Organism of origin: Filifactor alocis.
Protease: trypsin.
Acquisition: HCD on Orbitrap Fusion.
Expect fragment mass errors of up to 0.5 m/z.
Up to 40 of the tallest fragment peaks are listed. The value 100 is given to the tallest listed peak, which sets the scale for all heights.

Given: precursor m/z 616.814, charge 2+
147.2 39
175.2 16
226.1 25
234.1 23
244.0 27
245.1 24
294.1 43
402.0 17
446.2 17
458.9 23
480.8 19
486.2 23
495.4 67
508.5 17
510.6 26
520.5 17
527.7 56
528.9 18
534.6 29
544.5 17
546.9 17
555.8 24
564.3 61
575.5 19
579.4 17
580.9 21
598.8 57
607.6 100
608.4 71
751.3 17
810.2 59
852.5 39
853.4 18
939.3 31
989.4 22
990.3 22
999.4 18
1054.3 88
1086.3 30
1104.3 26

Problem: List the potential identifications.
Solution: KDHTDGSVVFK
Assignment confidence: 0.90

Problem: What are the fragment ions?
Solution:
- y1, 147.2
- y2, 294.1
- y5, 579.4
- y7, 751.3
- y8, 852.5
- y9, 989.4
- y9++, 495.4
- y10, 1104.3
- b2, 244.0
- b9, 939.3
- b10, 1086.3
- y9-H2O++, 486.2
- b2-H2O, 226.1
- parent-H2O++, 607.6
- y8 13C, 853.4